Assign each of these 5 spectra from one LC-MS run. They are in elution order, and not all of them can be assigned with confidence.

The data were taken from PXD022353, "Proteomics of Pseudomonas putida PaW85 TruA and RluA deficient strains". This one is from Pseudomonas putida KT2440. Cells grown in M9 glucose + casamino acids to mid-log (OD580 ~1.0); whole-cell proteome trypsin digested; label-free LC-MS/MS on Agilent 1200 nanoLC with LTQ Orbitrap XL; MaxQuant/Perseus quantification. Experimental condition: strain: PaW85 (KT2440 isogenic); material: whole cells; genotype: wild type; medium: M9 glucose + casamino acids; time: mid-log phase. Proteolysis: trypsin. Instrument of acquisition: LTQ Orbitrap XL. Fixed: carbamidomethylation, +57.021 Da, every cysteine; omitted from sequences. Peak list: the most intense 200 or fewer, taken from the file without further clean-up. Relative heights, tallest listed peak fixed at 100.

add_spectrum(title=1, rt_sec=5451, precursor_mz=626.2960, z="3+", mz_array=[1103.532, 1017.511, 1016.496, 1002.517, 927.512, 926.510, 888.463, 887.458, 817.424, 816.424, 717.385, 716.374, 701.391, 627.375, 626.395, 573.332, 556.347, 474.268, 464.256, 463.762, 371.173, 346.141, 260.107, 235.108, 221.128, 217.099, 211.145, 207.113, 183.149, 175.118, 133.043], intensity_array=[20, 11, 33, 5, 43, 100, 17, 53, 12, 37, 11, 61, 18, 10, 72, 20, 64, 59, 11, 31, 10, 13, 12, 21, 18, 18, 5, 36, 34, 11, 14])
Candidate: VCAGNTSCTPICPIQAK
Confidence: strong, 90%
PTMs: only the fixed ones | Formula: C76H129N23O26S3 | Mass error: +1.1 ppm | Residues the ladder does not order: V1-C2, A3-T9, P10-I11, P13-K17
Fragment matches: 556.347 [y5], 716.374 [y6], 926.510 [y8], 463.762 [y8^2+], 260.107 [b2], 371.173 [PIC internal], 133.043 [imm. C(cam)], 927.512 [y8 isotope]
Looks chimeric with: FSEADQVGLER [z=2] - 175.118 [y1], 235.108 [b2], 474.268 [y4], 701.391 [y6], 816.424 [y7], 887.458 [y8], 1103.532 [y10]

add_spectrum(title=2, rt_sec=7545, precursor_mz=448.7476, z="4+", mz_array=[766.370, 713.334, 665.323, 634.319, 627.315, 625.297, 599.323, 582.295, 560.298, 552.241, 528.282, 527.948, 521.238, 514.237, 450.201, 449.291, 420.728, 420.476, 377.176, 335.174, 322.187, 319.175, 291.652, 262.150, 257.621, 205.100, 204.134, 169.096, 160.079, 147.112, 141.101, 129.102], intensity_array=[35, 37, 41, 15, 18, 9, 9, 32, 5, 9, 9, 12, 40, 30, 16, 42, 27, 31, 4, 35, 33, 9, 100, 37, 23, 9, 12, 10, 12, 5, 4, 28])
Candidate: IPALRLEDGTVLHDSR
Confidence: strong, 90%
PTMs: none | Formula: C77H130N24O25 | Mass error: -1.4 ppm | Residues the ladder does not order: A3-V11, S15-R16
Fragment matches: 262.150 [y2], 377.176 [y3], 514.237 [y4], 257.621 [y4^2+], 627.315 [y5], 527.948 [y14^3+], 560.298 [y15^3+], 420.476 [y15^4+], 420.728 [y15^4+ isotope], 528.282 [y14^3+ isotope]

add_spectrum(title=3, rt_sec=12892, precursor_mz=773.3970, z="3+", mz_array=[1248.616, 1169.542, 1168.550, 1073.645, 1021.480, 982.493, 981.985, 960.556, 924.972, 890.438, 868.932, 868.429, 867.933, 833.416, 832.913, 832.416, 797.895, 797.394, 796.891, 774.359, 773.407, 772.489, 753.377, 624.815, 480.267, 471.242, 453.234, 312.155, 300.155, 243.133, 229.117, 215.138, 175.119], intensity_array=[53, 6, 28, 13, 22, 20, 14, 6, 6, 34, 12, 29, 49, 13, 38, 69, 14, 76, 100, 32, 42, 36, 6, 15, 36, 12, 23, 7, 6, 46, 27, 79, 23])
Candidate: ELLDLAAPDVLFMHCLPAHR
Confidence: very strong, 99%
PTMs: only the fixed ones | Formula: C104H164N28O28S2 | Mass error: -0.8 ppm | Residues the ladder does not order: E1-L2, P8-L11, C15-L16, P17-H19
Fragment matches: 175.119 [y1], 480.267 [y4], 753.377 [y6], 890.438 [y7], 1021.480 [y8], 1168.550 [y9], 796.891 [y13^2+], 832.416 [y14^2+], 867.933 [y15^2+], 981.985 [y17^2+], 243.133 [b2], 471.242 [b4], 453.234 [b4-18], 215.138 [a2], 229.117 [LD internal], 300.155 [DLA internal], 312.155 [PDV internal], 797.394 [y13^2+ isotope], 797.895 [y13^2+ 2nd isotope], 832.913 [y14^2+ isotope], 833.416 [y14^2+ 2nd isotope], 868.429 [y15^2+ isotope], 868.932 [y15^2+ 2nd isotope], 982.493 [y17^2+ isotope]

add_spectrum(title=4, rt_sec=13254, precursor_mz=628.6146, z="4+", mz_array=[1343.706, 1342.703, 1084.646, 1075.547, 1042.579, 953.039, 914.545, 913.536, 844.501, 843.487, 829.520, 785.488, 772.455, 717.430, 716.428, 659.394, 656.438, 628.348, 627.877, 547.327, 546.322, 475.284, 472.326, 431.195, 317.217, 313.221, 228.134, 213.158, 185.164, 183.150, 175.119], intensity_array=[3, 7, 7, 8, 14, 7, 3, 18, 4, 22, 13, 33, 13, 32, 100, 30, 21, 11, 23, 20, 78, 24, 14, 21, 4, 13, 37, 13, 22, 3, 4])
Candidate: AVGLGPLPTLHPVPGFELGIASAGIK
Confidence: weak, 60%
Fragment matches: 317.217 [y3], 475.284 [y5], 546.322 [y6], 716.428 [y8], 228.134 [b3], 547.327 [y6 isotope], 717.430 [y8 isotope]

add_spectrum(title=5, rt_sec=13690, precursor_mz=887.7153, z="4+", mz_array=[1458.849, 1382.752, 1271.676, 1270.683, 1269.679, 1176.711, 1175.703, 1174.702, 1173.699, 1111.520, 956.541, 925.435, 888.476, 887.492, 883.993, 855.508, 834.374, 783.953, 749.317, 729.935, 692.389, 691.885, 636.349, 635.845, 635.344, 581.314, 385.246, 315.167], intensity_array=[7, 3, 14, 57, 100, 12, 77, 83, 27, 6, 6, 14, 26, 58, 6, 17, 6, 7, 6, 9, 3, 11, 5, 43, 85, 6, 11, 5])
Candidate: AYDPDHLLGEQEELGISLALIPTDTPGVEIGKR picked at isotope +1
Confidence: weak, 60%
Runners-up: AYDPDHLLGEEEELGISLALIPTDTPGVEIGKR (very weak, 30%)
Fragment matches for the first candidate: 855.508 [y8], 956.541 [y9], 1269.679 [y12], 635.344 [y12^2+], 1382.752 [y13], 691.885 [y13^2+], 783.953 [y15^2+], 883.993 [y17^2+], 925.435 [b8], 1111.520 [b10], 749.317 [b13^2+], 834.374 [b15^2+], 635.845 [y12^2+ isotope], 636.349 [y12^2+ 2nd isotope], 692.389 [y13^2+ isotope], 1270.683 [y12 isotope], 1271.676 [y12 2nd isotope]